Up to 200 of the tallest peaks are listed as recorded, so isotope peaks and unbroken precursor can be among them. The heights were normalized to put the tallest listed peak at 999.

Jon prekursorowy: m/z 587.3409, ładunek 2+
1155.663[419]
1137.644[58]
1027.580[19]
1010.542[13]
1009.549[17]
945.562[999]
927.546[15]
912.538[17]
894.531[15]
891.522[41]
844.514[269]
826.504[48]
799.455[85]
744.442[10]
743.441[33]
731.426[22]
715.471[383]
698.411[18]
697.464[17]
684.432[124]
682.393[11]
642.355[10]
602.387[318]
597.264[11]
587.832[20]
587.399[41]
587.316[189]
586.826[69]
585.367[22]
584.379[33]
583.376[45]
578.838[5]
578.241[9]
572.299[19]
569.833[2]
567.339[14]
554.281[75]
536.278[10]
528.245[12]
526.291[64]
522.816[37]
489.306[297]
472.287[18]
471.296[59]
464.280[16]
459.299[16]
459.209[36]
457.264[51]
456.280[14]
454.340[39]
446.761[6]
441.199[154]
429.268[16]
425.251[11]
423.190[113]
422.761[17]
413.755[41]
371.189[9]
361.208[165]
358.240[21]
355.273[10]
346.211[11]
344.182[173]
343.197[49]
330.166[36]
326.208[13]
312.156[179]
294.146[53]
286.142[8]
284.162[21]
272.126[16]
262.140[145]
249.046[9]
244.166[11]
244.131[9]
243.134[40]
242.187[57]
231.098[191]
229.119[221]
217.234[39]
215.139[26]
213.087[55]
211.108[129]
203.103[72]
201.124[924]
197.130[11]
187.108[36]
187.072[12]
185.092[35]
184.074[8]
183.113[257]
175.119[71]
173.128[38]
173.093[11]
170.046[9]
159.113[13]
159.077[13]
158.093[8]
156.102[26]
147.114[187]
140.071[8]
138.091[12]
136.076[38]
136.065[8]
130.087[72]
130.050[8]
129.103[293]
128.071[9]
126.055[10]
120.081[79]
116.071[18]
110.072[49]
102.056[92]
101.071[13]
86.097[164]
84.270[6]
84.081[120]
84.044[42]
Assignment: EVTELIKVDK
Assignment confidence: confident
Mods: none | Molecular formula: C52H92N12O18 | Calculated mass: 1172.6653 Da | Error: +1.7 ppm | Cleavages seen: 9 of 9 | Species: Homo sapiens | Precursor neutral mass: 1172.667 Da
Peak assignments: 945.562: y8 | 201.124: a2 | 715.471: y6 | 602.387: y5 | 489.306: y4 | 129.103: y1-H2O | 844.514: y7 | 229.119: b2 | 231.098: int TE | 147.114: y1 | 312.156: b3-H2O | 344.182: y3-NH3 | 361.208: y3 | 86.097: Imm-L/I | 441.199: b4-H2O | 262.140: y2 | 211.108: b2-H2O | 84.081: Imm-K-NH3 | 102.056: a1 | 554.281: b5-H2O | 130.087: y1-NH3 | 203.103: int TE-CO | 471.296: y4-H2O | 242.187: int IK | 213.087: int TE-H2O | 457.264: int TELI | 343.197: y3-H2O | 826.504: y7-H2O | 84.044: Imm-E-H2O | 413.755: y7-H2O++ | 243.134: int EL | 454.340: int LIKV | 522.816: y9++ | 459.209: b4 | 330.166: b3 | 215.139: int EL-CO | 585.367: y5-NH3 | 358.240: y6++ | 422.761: y7++ | 1009.549: b9-H2O | 697.464: y6-H2O | 912.538: b8 | 464.280: y8-H2O++ | 927.546: y8-H2O | 894.531: b8-H2O | 456.280: int IKVD | 355.273: int LIK | 244.131: y2-H2O

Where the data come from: Species: Homo sapiens. The peptides were measured without protease digestion. Instrument used: orbitrap.